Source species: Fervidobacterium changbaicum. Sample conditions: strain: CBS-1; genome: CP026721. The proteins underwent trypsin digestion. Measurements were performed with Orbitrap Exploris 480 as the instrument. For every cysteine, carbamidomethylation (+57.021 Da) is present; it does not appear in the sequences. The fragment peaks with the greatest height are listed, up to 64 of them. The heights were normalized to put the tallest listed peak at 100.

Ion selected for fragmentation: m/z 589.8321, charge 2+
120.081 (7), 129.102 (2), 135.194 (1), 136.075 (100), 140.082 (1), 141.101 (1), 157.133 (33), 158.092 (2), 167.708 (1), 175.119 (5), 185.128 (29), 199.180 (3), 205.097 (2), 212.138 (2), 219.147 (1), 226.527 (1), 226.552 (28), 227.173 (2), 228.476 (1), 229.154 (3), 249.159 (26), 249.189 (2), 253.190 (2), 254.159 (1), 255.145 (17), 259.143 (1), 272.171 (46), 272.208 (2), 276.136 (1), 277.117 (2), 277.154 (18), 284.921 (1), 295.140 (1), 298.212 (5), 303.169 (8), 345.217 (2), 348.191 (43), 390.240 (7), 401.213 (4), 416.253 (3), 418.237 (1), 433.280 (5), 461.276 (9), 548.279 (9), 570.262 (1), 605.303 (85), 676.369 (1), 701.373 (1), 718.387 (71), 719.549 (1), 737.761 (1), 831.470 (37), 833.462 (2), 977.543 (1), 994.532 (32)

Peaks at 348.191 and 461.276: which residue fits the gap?
Difference 113.085, in line with leucine or isoleucine (L/I) (residue mass 113.084).

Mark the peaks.
120.08 = imm(F); 136.08 = imm(Y); 157.13 = a2+; 158.09 = y1-NH3+; 175.12 = y1+; 185.13 = b2+; 199.18 = LL-CO internal; 205.10 = GF internal; 227.17 = LL internal; 249.16 = LY-CO internal; 254.16 = y2-H2O+; 255.15 = y2-NH3+; 272.17 = y2+; 277.12 = FE internal; 277.15 = LY internal; 348.19 = b3+; 390.24 = LYL internal; 401.21 = y3+; 433.28 = a4+; 461.28 = b4+; 548.28 = y4+; 605.30 = y5+; 718.39 = y6+; 831.47 = y7+; 994.53 = y8+

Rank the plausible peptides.
ALYLLGFEPR, 0.99

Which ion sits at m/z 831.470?
That's y7+ at m/z 831.470, in other words the last 7 residues (LLGFEPR), charge 1+.

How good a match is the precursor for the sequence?
The calculated value is m/z 589.8320, and the resulting error is +0.1 ppm.